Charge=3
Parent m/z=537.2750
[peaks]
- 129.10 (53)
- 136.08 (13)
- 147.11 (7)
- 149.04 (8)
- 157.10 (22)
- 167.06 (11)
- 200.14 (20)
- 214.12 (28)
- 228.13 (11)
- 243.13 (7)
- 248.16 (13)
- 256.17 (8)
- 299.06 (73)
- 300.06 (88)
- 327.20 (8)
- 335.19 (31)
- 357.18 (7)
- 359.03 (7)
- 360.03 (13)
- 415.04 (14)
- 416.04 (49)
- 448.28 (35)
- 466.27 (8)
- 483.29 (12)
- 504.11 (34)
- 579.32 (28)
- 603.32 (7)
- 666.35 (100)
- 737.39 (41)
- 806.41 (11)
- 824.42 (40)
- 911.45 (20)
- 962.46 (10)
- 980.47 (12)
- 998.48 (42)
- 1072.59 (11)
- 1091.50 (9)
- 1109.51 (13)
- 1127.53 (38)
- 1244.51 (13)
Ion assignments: 147.11 = y1, 248.16 = y2, 335.19 = y3, 448.28 = y4, 579.32 = y5, 666.35 = y6, 737.39 = y7, 824.42 = y8, 911.45 = y9, 998.48 = y10, 1127.53 = y11, 157.10 = b2, 256.17 = b3, 483.29 = b5, 806.41 = y8-H2O, 980.47 = y10-H2O, 1109.51 = y11-H2O, 466.27 = b5-NH3, 129.10 = a2, 200.14 = int. NI-CO, 214.12 = int. VN, 228.13 = int. NI, 243.13 = int. IE, 327.20 = int. VNI, 357.18 = int. NIE
Potential peptides:
1. GVVNIESSSASMLSTK (confidence 0.99)
Mods: none; Calculated mass: 1608.8029 Da; Cleavages seen: 13 of 15; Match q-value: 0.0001; Residues whose order the peaks leave open: G1-V2, N4-I5

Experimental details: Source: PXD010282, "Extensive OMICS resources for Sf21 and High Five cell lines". The study's record names Spodoptera frugiperda and Trichoplusia ni. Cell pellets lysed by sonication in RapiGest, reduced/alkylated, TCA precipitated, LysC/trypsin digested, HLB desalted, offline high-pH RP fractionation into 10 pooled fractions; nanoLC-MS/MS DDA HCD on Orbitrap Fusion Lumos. Sample details: strain: High Five; material: cells; extract: tryptic peptides, high pH reversed-phase prefractionated; method: MaxQuant Andromeda peak list, HCD FTMS. For digestion, trypsin was used. Multiply charged fragments may be listed at their singly charged m/z, since the data were charge-deconvoluted.